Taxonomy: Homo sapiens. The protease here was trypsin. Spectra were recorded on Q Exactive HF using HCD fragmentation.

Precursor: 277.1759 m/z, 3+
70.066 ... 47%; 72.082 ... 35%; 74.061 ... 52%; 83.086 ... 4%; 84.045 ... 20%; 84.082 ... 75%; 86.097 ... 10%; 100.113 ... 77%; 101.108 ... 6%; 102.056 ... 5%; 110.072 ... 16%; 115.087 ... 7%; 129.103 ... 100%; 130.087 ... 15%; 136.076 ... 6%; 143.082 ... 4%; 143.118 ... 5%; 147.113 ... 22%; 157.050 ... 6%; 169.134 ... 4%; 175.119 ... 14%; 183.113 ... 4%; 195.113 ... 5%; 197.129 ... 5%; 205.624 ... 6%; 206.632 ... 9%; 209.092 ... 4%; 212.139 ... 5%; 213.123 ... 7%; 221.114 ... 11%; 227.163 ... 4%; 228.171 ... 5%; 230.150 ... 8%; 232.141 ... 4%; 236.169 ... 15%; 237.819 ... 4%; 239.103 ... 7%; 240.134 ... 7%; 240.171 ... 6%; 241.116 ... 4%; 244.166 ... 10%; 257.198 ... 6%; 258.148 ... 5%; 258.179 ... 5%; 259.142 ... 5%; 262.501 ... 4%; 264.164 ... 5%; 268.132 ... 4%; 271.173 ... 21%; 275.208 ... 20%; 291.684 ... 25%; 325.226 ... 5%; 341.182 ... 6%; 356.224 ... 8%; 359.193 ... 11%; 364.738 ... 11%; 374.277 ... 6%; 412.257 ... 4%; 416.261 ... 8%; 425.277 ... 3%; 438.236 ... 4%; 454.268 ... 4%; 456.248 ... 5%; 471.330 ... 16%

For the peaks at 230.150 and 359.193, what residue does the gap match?
Taking the difference yields 129.043, in agreement with glutamate (E), residue mass 129.043.

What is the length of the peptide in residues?
7 amino acid residues.

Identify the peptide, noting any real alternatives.
TKEPVKK
Confidence: secure

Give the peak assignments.
Imm-P	70.066
Imm-V	72.082
y1^2	74.061
Imm-E-H2O	84.045
Imm-K-NH3	84.082
Imm-K	101.108
Imm-E	102.056
y1-H2O	129.103
y1-NH3	130.087
y1	147.113
int. PV-CO	169.134
int. PV	197.129
b2-H2O	212.139
b2-NH3	213.123
int. VK	228.171
b2	230.150
y4^2	236.169
y2-H2O	257.198
y2-NH3	258.179
precursor-H2O^3	271.173
y2	275.208
y5-H2O^2	291.684
int. PVK	325.226
b3-H2O	341.182
y6-NH3^2	356.224
b3	359.193
y6^2	364.738
y3	374.277
b4-H2O	438.236
int. KEPV	454.268
b4	456.248
y4	471.330

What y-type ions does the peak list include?
y1, y2, y3, y4 and y6.

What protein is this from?
Heterogeneous nuclear ribonucleoprotein D0 (HNRNPD, Q14103), residues 177 to 183.

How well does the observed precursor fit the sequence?
Error -1.2 ppm vs. calculated m/z 277.1762.

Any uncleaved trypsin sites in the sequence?
2, on the C-terminal side of K2 and K6.